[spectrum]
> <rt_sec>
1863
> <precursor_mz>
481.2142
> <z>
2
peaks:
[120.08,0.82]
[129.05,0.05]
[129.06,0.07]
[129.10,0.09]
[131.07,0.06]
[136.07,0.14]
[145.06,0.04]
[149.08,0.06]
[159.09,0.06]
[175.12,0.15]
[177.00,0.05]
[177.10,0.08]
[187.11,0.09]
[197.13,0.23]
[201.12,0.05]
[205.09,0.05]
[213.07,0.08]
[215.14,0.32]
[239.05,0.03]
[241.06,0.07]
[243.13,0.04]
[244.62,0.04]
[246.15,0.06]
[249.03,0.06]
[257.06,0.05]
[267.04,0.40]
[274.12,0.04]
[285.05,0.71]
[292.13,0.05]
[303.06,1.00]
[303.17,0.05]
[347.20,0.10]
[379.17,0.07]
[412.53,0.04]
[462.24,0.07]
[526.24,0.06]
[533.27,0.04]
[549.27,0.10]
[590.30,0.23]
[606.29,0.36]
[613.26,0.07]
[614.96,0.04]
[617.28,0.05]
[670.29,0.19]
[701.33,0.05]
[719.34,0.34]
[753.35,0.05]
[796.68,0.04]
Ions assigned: Imm-F 120.08, b2 145.06, y1 175.12, b3-H2O 274.12, b3 292.13, y3 379.17, y4 526.24, y5-CH4SO 549.27, y6-CH4SO 606.29, y5 613.26, y6 670.29, y7-CH4SO 753.35
Match: SGFGSFGM(+15.99)R
Confidence: very high
PTMs: oxidation on M8 | Elemental formula: C41H60N12O13S | Monoisotopic mass: 960.4124 Da | Error: +1.6 ppm | Neutral mass: 960.414 Da
Probable second peptide in the scan: EIEGWTAR, 2+, precursor 481.24. Ions: b2 243.13, y2 246.15, y3 347.20, y4 533.27, y5 590.30, y6 719.34

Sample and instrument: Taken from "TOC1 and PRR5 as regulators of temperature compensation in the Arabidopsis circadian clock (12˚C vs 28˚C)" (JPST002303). The sample analysed here came from Arabidopsis thaliana. The digesting enzyme was trypsin. Instrument: Orbitrap Exploris 480, HCD.